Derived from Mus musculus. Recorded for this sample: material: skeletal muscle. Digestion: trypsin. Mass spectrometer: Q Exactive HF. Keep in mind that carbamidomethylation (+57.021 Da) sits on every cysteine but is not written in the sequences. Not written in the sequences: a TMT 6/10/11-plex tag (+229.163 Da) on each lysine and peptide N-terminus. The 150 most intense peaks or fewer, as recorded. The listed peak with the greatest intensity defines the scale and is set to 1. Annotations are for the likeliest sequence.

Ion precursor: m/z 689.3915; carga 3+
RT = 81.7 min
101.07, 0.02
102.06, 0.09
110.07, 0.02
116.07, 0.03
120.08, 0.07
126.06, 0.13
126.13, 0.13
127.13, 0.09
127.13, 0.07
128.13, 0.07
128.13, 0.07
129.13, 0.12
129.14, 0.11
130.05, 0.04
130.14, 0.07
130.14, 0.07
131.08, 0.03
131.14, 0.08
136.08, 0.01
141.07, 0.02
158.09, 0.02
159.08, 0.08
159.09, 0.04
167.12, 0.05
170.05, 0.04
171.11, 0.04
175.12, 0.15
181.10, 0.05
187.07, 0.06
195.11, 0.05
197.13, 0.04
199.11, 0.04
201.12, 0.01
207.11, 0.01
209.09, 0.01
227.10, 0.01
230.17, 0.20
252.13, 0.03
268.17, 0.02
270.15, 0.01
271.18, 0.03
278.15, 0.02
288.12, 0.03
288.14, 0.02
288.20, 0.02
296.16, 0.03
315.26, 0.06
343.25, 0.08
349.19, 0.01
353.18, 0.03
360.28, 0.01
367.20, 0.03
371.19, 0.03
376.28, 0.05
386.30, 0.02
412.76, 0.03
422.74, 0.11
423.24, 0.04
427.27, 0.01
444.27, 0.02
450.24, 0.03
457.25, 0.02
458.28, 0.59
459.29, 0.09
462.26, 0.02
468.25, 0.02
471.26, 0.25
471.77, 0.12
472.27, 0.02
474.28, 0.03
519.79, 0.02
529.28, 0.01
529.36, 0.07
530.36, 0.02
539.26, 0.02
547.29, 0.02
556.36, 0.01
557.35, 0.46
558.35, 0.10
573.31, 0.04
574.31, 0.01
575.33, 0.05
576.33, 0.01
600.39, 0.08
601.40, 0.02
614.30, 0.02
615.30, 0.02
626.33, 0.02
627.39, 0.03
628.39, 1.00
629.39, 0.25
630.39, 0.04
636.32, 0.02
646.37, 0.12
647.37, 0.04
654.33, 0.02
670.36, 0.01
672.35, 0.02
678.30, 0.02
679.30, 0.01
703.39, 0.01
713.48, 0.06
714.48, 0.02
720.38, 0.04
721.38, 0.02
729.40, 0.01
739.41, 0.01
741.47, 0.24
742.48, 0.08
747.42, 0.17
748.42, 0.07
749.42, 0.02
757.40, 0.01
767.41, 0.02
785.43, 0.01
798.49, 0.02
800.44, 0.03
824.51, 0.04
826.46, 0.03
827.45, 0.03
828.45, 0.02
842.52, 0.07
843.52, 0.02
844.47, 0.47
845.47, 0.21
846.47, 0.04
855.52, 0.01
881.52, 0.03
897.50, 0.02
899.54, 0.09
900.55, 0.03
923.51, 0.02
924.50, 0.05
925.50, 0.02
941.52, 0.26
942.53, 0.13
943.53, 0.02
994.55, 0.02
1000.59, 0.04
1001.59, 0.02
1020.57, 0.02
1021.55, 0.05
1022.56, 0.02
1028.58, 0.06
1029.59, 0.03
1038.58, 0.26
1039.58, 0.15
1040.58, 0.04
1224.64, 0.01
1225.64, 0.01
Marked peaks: {"175.12": "y1 +R", "288.20": "y2 +L", "474.28": "y3 +W", "575.33": "y4 +T", "646.37": "y5 +A", "747.42": "y6 +T", "844.47": "y7 +P", "422.74": "y7²⁺", "941.52": "y8 +P", "471.26": "y8²⁺", "1038.58": "y9 +P", "519.79": "y9²⁺", "1224.64": "y11 +GE", "343.25": "b1 +L", "458.28": "b2 +D", "557.35": "b3 +V", "628.39": "b4 +A", "741.47": "b5 +I", "842.52": "b6 +T", "899.54": "b7 +G", "1028.58": "b8 +E", "158.09": "y1-NH3", "271.18": "y2-NH3", "729.40": "y6-H2O", "826.46": "y7-H2O", "827.45": "y7-NH3", "923.51": "y8-H2O", "924.50": "y8-NH3", "462.26": "y8-H2O²⁺", "1020.57": "y9-H2O", "1021.55": "y9-NH3", "824.51": "b6-H2O", "881.52": "b7-H2O", "315.26": "a1", "529.36": "a3", "600.39": "a4", "713.48": "a5", "1000.59": "a8", "131.08": "TG-CO internal", "141.07": "TG-H2O internal", "159.08": "TG internal", "167.12": "PP-CO internal", "171.11": "VA internal", "181.10": "PT-H2O internal", "187.07": "GE internal", "195.11": "PP internal", "199.11": "PT internal", "209.09": "EP-H2O internal", "227.10": "EP internal", "252.13": "PTA-H2O internal", "270.15": "PTA internal", "278.15": "PPT-H2O internal", "288.12": "TGE internal", "288.14": "TW internal", "296.16": "PPT internal", "367.20": "PPTA internal", "371.19": "PTAT internal", "468.25": "PPTAT internal", "654.33": "PPTATW internal", "670.36": "PTATWL internal", "102.06": "imm(E)", "159.09": "imm(W)", "230.17": "tag ion", "126.13": "reporter ion", "127.13": "reporter ion", "127.13": "reporter ion", "128.13": "reporter ion", "128.13": "reporter ion", "129.13": "reporter ion", "129.14": "reporter ion", "130.14": "reporter ion", "130.14": "reporter ion", "131.14": "reporter ion", "423.24": "y7²⁺+i", "459.29": "b2+i", "471.77": "y8²⁺+i", "472.27": "y8²⁺+2i", "530.36": "a3+i", "558.35": "b3+i", "576.33": "y4+i", "601.40": "a4+i", "629.39": "b4+i", "630.39": "b4+2i", "647.37": "y5+i", "714.48": "a5+i", "742.48": "b5+i", "748.42": "y6+i", "749.42": "y6+2i", "828.45": "y7-NH3+i", "843.52": "b6+i", "845.47": "y7+i", "846.47": "y7+2i", "900.55": "b7+i", "925.50": "y8-NH3+i", "942.53": "y8+i", "943.53": "y8+2i", "1001.59": "a8+i", "1022.56": "y9-NH3+i", "1029.59": "b8+i", "1039.58": "y9+i", "1040.58": "y9+2i", "1225.64": "y11+i"}
Likeliest peptide: LDVAITGEPPPTATWLR
Probability correct: 0.99
Other candidates: n/a
Mods: only the fixed ones
Elemental formula: C92[13C]4H153N22[15N]O27
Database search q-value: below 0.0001
Protein: Myosin-binding protein C, fast-type (Mybpc2, Q5XKE0)
Precursor neutral mass: 2065.153 Da